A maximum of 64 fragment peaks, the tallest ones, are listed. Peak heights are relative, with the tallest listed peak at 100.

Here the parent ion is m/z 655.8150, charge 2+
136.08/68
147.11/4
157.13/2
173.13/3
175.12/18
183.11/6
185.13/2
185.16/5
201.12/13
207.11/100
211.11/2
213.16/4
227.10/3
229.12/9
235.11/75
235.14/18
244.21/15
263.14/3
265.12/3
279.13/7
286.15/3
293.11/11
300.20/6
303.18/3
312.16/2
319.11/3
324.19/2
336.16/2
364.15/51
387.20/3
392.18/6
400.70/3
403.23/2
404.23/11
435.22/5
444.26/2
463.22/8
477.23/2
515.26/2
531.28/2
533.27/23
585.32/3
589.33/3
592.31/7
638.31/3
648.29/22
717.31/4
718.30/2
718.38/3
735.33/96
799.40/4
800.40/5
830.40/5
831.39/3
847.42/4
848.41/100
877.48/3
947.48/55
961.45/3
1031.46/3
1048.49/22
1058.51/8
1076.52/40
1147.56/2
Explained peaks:
| m/z | ion |
|---|---|
| 175.12 | y1 +R |
| 303.18 | y2 +Q |
| 404.23 | y3 +T |
| 533.27 | y4 +E |
| 648.29 | y5 +D |
| 735.33 | y6 +S |
| 848.41 | y7 +L |
| 947.48 | y8 +V |
| 1076.52 | y9 +E |
| 235.11 | b2 +AY |
| 364.15 | b3 +E |
| 463.22 | b4 +V |
| 286.15 | y2-NH3 |
| 387.20 | y3-NH3 |
| 515.26 | y4-H2O |
| 717.31 | y6-H2O |
| 718.30 | y6-NH3 |
| 830.40 | y7-H2O |
| 831.39 | y7-NH3 |
| 1058.51 | y9-H2O |
| 207.11 | a2 |
| 336.16 | a3 |
| 435.22 | a4 |
| 173.13 | internal-LS-CO |
| 183.11 | internal-LS-H2O |
| 185.16 | internal-VL-CO |
| 201.12 | internal-LS |
| 211.11 | internal-EV-H2O |
| 213.16 | internal-VL |
| 229.12 | internal-EV |
| 265.12 | internal-YE-CO |
| 293.11 | internal-YE |
| 392.18 | internal-YEV |
| 136.08 | imm. Y |
Ranked matches:
1. AYEVLSDETQR, probability 99%
Calculated mass: 1309.6150 Da
Precursor error: +0.3 ppm
Intensity explained: 84%
Bonds covered: 9 of 10
Protein match: DNAJ homolog subfamily A member 1, putative (EHI_182520, C4LV33)
Position in protein: 59-69

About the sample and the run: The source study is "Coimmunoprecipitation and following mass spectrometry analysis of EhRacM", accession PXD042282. Taxonomy: Entamoeba histolytica HM-1:IMSS. The sample: strain: HM-1:IMSS; material: trophozoites; genotype: empty vector (pEhEx-HA mock); treatment: DSP crosslinking; medium: BIS medium; extract: anti-HA co-immunoprecipitation eluate. The protein sample was treated with trypsin for digestion. The mass spectrometer used for acquisition was Orbitrap Fusion Lumos.